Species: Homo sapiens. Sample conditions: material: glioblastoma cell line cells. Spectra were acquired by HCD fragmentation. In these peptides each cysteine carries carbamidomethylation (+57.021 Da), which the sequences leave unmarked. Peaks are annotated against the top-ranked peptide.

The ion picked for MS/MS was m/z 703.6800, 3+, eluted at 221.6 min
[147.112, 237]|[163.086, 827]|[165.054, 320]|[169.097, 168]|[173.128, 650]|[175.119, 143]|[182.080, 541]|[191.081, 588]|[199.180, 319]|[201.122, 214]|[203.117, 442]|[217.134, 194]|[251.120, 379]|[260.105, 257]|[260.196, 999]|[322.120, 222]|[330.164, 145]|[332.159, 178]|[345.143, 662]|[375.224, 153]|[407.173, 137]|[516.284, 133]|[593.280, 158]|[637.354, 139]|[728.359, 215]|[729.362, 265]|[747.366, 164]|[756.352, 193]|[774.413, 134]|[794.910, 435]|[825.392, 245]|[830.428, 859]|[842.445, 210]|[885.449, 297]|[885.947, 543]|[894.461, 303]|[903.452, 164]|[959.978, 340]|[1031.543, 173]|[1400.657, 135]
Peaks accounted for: 147.112 -> y1 | 163.086 -> a1 | 191.081 -> b1 | 260.105 -> int. MQ | 260.196 -> y2 | 322.120 -> b2 | 375.224 -> y3 | 516.284 -> y8 2+ | 637.354 -> y5 | 774.413 -> y6 | 794.910 -> y13 2+ | 830.428 -> y14 2+ | 885.449 -> y7-H2O | 885.947 -> y15-NH3 2+ | 894.461 -> y15 2+ | 903.452 -> y7 | 959.978 -> y16 2+ | 1031.543 -> y8
Top hit: (+43.01)-FMQASEDLLKEHYVDLK
How sure: 99%
Next best: none close
Modifications: carbamylation on the N-terminus | Formula: C94H145N23O30S | Theoretical neutral mass: 2108.0248 Da | Precursor mass error: -3.2 ppm | Matched intensity: 53% | Backbone bonds with an ion: 11 of 16 | Neutral mass: 2108.018 Da